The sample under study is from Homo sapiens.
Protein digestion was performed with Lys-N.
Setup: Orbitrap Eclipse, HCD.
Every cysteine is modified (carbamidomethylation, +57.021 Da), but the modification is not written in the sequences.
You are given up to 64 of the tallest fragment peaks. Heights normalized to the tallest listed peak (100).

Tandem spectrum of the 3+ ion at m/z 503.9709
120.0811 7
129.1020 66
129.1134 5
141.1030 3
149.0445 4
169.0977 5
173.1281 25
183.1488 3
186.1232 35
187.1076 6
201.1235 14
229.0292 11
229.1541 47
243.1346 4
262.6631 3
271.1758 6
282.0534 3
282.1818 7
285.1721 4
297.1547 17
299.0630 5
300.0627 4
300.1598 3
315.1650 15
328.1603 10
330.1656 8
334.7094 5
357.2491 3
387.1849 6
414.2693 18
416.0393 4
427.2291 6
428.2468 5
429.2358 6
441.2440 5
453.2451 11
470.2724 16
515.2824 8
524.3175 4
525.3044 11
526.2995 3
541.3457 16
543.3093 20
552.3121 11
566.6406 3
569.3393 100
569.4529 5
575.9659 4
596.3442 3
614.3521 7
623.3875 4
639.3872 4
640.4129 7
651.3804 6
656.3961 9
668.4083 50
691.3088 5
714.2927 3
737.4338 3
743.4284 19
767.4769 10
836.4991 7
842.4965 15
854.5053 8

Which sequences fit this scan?
KLGGNVVVSLEGKPL (very strong)

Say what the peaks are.
- 229.15: y2 +PL
- 357.25: y3 +K
- 414.27: y4 +G
- 543.31: y5 +E
- 656.40: y6 +L
- 743.43: y7 +S
- 842.50: y8 +V
- 470.27: b5
- 569.34: b6 +V
- 285.17: b6++
- 668.41: b7 +V
- 334.71: b7++
- 767.48: b8 +V
- 854.51: b9 +S
- 525.30: y5-H2O
- 282.18: b3-NH3
- 141.10: b3-H2O++
- 453.25: b5-NH3
- 552.31: b6-NH3
- 651.38: b7-NH3
- 836.50: b9-H2O
- 541.35: a6
- 640.41: a7
- 169.10: internal VS-H2O
- 173.13: internal SL-CO
- 186.12: internal GK
- 187.11: internal VS
- 201.12: internal SL
- 243.13: internal LE
- 297.15: internal EGK-H2O
- 315.17: internal EGK
- 328.16: internal GGNV
- 330.17: internal SLE
- 387.18: internal SLEG
- 428.25: internal LEGK
- 429.24: internal VSLE

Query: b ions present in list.
b5, b6, b7, b8 and b9.